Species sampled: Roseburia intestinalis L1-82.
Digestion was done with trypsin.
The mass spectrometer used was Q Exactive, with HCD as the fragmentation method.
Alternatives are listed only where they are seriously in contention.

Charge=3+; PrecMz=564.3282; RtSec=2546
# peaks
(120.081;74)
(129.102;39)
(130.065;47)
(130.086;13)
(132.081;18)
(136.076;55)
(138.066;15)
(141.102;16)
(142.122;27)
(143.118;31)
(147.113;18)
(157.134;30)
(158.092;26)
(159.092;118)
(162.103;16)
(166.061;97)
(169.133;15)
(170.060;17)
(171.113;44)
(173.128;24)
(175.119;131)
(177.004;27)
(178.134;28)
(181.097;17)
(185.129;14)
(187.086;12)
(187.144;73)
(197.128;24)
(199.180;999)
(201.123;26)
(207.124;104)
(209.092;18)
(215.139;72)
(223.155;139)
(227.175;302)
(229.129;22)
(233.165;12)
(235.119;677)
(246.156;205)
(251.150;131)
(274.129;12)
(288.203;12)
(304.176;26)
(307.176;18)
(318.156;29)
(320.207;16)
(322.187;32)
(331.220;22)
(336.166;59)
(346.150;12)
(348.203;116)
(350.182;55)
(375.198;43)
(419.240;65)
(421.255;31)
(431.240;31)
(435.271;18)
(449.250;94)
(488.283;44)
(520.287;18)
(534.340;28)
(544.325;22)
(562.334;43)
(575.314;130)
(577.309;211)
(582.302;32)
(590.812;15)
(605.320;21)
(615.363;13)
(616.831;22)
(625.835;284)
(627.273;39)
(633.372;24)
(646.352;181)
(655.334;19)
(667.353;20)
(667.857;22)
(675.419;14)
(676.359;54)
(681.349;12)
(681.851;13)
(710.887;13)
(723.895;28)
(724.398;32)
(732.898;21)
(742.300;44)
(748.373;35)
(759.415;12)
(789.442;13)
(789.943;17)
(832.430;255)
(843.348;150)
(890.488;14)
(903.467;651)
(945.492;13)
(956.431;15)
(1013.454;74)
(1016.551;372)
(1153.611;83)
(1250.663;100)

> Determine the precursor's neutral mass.
The value is 1689.963 Da, the product of (m/z − 1.00728) and 3.

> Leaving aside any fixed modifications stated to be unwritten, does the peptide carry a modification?
No, none to report.

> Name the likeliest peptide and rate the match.
LIITPHIAWASLEAR - secure, 99%

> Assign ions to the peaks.
ion	m/z
int. IA-CO	157.13
y1-NH3	158.09
imm. W	159.09
int. SL-CO	173.13
y1	175.12
int. IA	185.13
int. IT-CO	187.14
int. IT-H2O	197.13
a2	199.18
int. SL	201.12
int. PH-CO	207.12
int. IT	215.14
int. HI-CO	223.16
b2	227.18
y2-NH3	229.13
int. PH	235.12
y2	246.16
int. HI	251.15
int. TPH-H2O	318.16
int. HIA	322.19
int. TPH	336.17
int. PHI	348.20
y3	375.20
int. PHIA	419.24
int. ITPH	449.25
y4	488.28
y5	575.31
y10++	577.31
int. PHIAW	605.32
y11-H2O++	616.83
y11++	625.84
y6	646.35
y12-H2O++	667.35
y12-H2O++ isotope	667.86
b6	675.42
y12++	676.36
y13-H2O++	723.90
y13-H2O++ isotope	724.40
y13++	732.90
y14++	789.44
y14++ isotope	789.94
y7	832.43
y8	903.47
y9	1016.55
y10	1153.61
y11	1250.66

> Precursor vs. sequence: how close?
The theoretical value, m/z 564.3262, yields a relative error of +3.6 ppm.